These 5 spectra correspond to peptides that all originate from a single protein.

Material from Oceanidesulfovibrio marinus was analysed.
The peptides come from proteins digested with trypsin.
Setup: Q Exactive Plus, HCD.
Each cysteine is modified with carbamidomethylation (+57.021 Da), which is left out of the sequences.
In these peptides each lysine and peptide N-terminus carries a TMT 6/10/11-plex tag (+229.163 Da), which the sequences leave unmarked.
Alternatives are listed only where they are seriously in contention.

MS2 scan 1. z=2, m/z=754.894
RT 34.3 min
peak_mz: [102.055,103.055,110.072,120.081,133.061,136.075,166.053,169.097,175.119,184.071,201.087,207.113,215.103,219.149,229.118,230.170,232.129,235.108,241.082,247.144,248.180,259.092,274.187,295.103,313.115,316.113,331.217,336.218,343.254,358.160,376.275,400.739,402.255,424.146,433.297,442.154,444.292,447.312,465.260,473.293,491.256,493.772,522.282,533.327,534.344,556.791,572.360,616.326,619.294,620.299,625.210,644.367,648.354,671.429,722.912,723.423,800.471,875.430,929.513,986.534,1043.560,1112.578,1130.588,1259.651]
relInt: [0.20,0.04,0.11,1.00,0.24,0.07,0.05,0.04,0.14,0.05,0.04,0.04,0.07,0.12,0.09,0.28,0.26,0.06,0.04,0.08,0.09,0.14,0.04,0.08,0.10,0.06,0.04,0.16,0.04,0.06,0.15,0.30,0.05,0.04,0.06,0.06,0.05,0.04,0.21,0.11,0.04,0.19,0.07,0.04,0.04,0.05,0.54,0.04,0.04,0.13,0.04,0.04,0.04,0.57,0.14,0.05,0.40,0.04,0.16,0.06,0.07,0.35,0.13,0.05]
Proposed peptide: TAAVVEEGGSFVN
Probability: 99%
What each peak is: 102.055 imm. E; 120.081 imm. F; 133.061 y1; 207.113 SF-CO internal; 215.103 y2-NH3; 219.149 FV-CO internal; 229.118 VE internal; 230.170 intact tag; 232.129 y2; 235.108 SF internal; 241.082 EE-H2O internal; 247.144 FV internal; 259.092 EE internal; 316.113 EEG internal; 331.217 b1; 358.160 VEE internal; 402.255 b2; 473.293 b3; 572.360 b4; 671.429 b5; 800.471 b6; 929.513 b7; 986.534 b8; 1043.560 b9; 1112.578 b10-H2O; 1130.588 b10; 1259.651 b11-H2O

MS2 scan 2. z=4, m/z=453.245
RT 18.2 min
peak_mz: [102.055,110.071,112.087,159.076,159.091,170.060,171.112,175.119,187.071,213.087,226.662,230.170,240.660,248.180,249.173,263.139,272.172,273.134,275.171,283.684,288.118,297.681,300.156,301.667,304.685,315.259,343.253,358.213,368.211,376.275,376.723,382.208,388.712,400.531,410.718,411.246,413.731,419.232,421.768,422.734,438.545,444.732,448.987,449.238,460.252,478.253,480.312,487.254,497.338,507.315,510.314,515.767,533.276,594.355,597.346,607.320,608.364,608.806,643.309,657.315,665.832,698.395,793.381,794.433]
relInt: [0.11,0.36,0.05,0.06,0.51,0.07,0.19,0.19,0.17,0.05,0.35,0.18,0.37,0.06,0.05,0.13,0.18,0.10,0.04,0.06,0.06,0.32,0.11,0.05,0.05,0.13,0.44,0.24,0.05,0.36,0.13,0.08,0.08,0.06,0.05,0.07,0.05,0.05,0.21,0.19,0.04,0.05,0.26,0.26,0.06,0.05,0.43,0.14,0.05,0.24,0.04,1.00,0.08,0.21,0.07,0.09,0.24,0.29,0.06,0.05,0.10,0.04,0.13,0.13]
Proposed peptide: IHNWGEETSVRPR
Probability: 99%
What each peak is: 102.055 imm. E; 110.071 imm. H; 112.087 imm. R-NH3; 159.076 GE-CO internal; 159.091 imm. W; 175.119 y1; 187.071 GE internal; 230.170 intact tag; 240.660 b2++; 272.172 y2; 297.681 b3++; 315.259 a1; 343.253 b1; 358.213 y6++; 382.208 b4-NH3++; 410.718 b5-NH3++; 411.246 y3-NH3; 413.731 y7-H2O++; 419.232 b5++; 422.734 y7++; 448.987 parent-NH3++++; 449.238 parent-NH3++++ iso1; 478.253 y8-H2O++; 480.312 b2; 487.254 y8++; 510.314 y4-NH3; 515.767 y9++; 594.355 b3; 597.346 y5-NH3; 608.806 y10++; 657.315 y11-NH3++; 665.832 y11++; 698.395 y6-NH3

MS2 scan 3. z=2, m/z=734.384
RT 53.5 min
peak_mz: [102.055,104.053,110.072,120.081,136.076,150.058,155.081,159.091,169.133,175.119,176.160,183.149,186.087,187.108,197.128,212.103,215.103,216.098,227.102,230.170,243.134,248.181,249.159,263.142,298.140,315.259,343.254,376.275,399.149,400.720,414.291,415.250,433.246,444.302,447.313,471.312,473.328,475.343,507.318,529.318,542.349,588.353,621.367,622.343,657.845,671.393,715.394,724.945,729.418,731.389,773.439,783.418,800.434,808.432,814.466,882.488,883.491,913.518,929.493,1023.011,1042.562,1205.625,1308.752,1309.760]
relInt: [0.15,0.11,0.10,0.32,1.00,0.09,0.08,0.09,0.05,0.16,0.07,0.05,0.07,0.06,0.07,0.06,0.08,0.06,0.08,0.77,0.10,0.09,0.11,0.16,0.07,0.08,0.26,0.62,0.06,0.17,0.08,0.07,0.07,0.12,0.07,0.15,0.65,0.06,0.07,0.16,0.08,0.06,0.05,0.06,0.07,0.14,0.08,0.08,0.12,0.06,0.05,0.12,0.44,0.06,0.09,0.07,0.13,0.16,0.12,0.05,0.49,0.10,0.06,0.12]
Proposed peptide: IAQEEIEYLM
Probability: 99%
What each peak is: 102.055 imm. E; 104.053 imm. M; 136.076 imm. Y; 150.058 y1; 230.170 intact tag; 263.142 y2; 315.259 a1; 343.254 b1; 414.291 b2; 542.349 b3; 671.393 b4; 800.434 b5; 913.518 b6; 1042.562 b7; 1205.625 b8

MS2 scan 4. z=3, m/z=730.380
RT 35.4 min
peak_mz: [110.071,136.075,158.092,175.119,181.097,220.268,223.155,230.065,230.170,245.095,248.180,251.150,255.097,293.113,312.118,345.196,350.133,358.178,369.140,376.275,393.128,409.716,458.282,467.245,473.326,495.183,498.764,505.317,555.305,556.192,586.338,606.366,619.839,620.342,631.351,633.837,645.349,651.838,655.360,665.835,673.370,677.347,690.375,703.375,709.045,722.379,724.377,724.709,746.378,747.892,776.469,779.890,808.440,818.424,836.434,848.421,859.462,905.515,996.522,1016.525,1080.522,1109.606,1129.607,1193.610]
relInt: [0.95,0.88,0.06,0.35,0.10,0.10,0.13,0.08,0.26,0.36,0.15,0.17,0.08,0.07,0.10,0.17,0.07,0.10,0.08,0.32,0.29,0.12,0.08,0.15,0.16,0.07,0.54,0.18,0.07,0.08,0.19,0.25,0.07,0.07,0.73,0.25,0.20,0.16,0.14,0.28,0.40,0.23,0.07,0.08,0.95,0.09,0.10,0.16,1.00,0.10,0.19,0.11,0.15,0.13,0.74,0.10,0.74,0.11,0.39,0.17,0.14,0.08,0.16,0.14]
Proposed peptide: DLQSYPM[+15.9949]IHLN[+0.9840]GTGAVAR
Probability: 98%
What each peak is: 110.071 imm. H; 136.075 imm. Y; 158.092 y1-NH3; 175.119 y1; 223.155 IH-CO internal; 230.170 intact tag; 245.095 PM[+15.9949] internal; 251.150 IH internal; 345.196 b1; 358.178 PM[+15.9949]I internal; 458.282 b2; 498.764 y10++; 555.305 y11++; 586.338 b3; 631.351 y7; 645.349 y13-CH4SO++; 655.360 b4-H2O; 665.835 b9++; 673.370 b4; 677.347 y13++; 709.045 parent-CH4SO+++; 722.379 b10++; 724.377 parent-H2O+++; 724.709 parent-NH3+++; 746.378 y8; 779.890 b11++; 808.440 a5; 818.424 b5-H2O; 836.434 b5; 859.462 y9; 996.522 y10; 1016.525 b7-CH4SO; 1080.522 b7; 1109.606 y11; 1129.607 b8-CH4SO; 1193.610 b8

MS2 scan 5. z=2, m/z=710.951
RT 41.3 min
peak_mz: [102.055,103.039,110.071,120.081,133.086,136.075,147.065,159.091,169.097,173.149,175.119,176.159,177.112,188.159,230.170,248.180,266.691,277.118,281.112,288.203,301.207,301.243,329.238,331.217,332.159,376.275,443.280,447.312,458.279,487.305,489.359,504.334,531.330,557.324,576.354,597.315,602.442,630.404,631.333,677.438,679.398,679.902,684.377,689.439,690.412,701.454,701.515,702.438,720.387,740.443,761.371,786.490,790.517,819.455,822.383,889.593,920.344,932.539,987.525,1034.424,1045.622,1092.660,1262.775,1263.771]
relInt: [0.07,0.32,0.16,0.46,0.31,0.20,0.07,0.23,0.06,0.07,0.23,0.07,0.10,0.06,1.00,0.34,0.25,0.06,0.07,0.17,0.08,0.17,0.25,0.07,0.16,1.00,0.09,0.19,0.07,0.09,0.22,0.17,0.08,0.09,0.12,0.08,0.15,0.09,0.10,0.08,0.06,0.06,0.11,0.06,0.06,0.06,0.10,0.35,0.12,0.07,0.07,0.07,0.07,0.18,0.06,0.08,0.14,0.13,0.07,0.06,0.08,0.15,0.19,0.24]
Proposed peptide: VNNYVLLK
Probability: 99%
What each peak is: 136.075 imm. Y; 230.170 intact tag; 301.243 a1; 329.238 b1; 376.275 y1; 443.280 b2; 489.359 y2; 557.324 b3; 602.442 y3; 701.515 y4; 702.438 parent-NH3++; 720.387 b4; 819.455 b5; 932.539 b6; 1045.622 b7; 1092.660 y7

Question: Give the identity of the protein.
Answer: SufD family Fe-S cluster assembly protein (DQK91_11755, A0A6P1ZIQ2).

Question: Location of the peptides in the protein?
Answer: IHNWGEETSVRPR (188-200), TAAVVEEGGSFVN (201-213), VNNYVLLK (212-219), DLQSYPMIHLNGTGAVAR (223-240), IAQEEIEYLM (334-343).

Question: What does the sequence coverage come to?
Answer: They cover 60 of 388 residues (15%).